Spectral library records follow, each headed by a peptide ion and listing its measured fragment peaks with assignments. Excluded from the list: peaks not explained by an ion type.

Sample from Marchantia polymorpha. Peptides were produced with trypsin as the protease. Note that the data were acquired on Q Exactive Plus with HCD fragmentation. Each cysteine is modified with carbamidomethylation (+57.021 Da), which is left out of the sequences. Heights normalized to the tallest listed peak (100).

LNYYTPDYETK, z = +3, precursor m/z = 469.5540
> 102.055|5 = imm(E)
> 129.102|36 = y1-H2O
> 130.086|13 = y1-NH3
> 136.076|100 = imm(Y)
> 147.112|22 = y1
> 185.091|12 = internal-PD-CO
> 200.138|7 = a2
> 211.107|11 = b2-NH3
> 213.087|40 = internal-PD
> 228.134|96 = b2
> 230.149|8 = y2-H2O
> 237.122|6 = internal-YT-CO
> 248.160|54 = y2
> 250.118|24 = internal-NY-CO
> 251.102|10 = internal-DY-CO
> 265.117|11 = internal-YT
> 278.113|10 = internal-NY
> 279.097|7 = internal-DY
> 293.112|12 = internal-YE
> 299.138|20 = internal-YY-CO
> 327.132|4 = internal-YY
> 359.192|13 = y3-H2O
> 363.199|5 = a3
> 367.672|5 = y6-H2O 2+
> 376.150|14 = internal-PDY
> 376.676|52 = y6 2+
> 391.197|60 = b3
> 408.138|5 = internal-DYE
> 410.168|7 = internal-YYT-H2O
> 428.179|4 = internal-YYT
> 441.176|6 = internal-NYY
> 477.194|6 = internal-YTPD
> 499.723|4 = y8-H2O 2+
> 505.191|16 = internal-PDYE
> 526.265|10 = a4
> 540.266|43 = y4
> 554.258|6 = b4
> 638.275|6 = b5-NH3
> 655.294|41 = y5
> 734.334|8 = y6-H2O
> 752.344|63 = y6
> 998.444|4 = y8-H2O
Confidence: 99%

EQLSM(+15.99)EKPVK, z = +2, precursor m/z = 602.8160
> 101.072|10 = imm(Q)
> 102.055|26 = a1
> 129.102|72 = y1-H2O
> 130.086|23 = y1-NH3
> 147.112|65 = y1
> 240.097|68 = b2-H2O
> 241.082|15 = b2-NH3
> 246.181|11 = y2
> 258.108|72 = b2
> 343.233|52 = y3
> 353.183|19 = b3-H2O
> 371.192|10 = b3
> 417.723|15 = y7 2+
> 471.330|16 = y4
> 474.267|22 = y8 2+
> 529.289|15 = y9-H2O 2+
> 570.815|24 = prec-CH4SO 2+
> 593.815|100 = prec-H2O 2+
> 600.370|17 = y5
> 683.405|14 = y6-CH4SO
> 747.408|13 = y6
> 770.437|29 = y7-CH4SO
> 834.439|62 = y7
> 947.524|53 = y8
> 1040.501|9 = b9-H2O
Confidence: 99%

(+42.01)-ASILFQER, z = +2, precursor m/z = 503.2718
> 102.054|2 = imm(E)
> 112.087|3 = imm(R-NH3)
> 114.055|3 = b1
> 120.081|12 = imm(F)
> 173.127|23 = internal-SI-CO
> 175.118|20 = y1
> 183.075|6 = b2-H2O
> 199.180|4 = internal-IL-CO
> 201.085|10 = b2
> 201.122|8 = internal-SI
> 227.173|3 = internal-IL
> 276.133|3 = internal-FQ
> 286.174|10 = a3
> 296.159|28 = b3-H2O
> 304.160|5 = y2
> 314.169|28 = b3
> 403.231|2 = y6 2+
> 415.190|2 = y3-NH3
> 427.253|4 = b4
> 432.219|17 = y3
> 562.257|3 = y4-NH3
> 579.286|74 = y4
> 692.369|100 = y5
> 805.455|8 = y6
Confidence: 99%

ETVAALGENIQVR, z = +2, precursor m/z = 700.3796
> 102.055|3 = a1
> 143.081|3 = internal-AA
> 143.118|3 = internal-VA-CO
> 171.113|7 = internal-VA
> 175.119|13 = y1
> 201.123|4 = internal-TV
> 203.102|4 = a2
> 213.086|23 = b2-H2O
> 231.094|9 = b2
> 242.149|8 = internal-IQ
> 272.160|4 = internal-TVA
> 274.187|4 = y2
> 312.155|29 = b3-H2O
> 330.165|11 = b3
> 341.217|4 = internal-IQV
> 383.192|22 = b4-H2O
> 401.202|7 = b4
> 402.246|8 = y3
> 454.229|23 = b5-H2O
> 464.763|3 = y8 2+
> 515.327|4 = y4
> 567.313|4 = b6-H2O
> 629.373|9 = y5
> 758.415|13 = y6
> 815.435|100 = y7
> 928.519|52 = y8
> 999.555|43 = y9
> 1070.593|37 = y10
> 1169.670|6 = y11
Confidence: 99%

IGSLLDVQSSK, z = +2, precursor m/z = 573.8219
> 101.071|8 = imm(Q)
> 129.102|9 = y1-H2O
> 143.117|18 = a2
> 145.060|7 = internal-GS
> 147.112|9 = y1
> 171.112|60 = b2
> 173.128|31 = internal-SL-CO
> 183.112|6 = internal-SL-H2O
> 200.138|14 = internal-VQ-CO
> 201.123|20 = internal-SL
> 228.133|8 = internal-VQ
> 234.143|9 = y2
> 240.133|40 = b3-H2O
> 258.144|49 = b3
> 321.175|34 = y3
> 343.232|21 = a4
> 353.218|14 = b4-H2O
> 371.226|12 = b4
> 388.710|5 = y7 2+
> 431.220|9 = y4-H2O
> 432.208|11 = y4-NH3
> 449.233|24 = y4
> 479.759|5 = y9-H2O 2+
> 508.276|8 = y10-H2O 2+
> 548.302|42 = y5
> 663.328|85 = y6
> 776.411|100 = y7
> 889.497|23 = y8
> 976.530|41 = y9
> 1015.532|8 = y10-H2O
> 1033.549|95 = y10
Confidence: 99%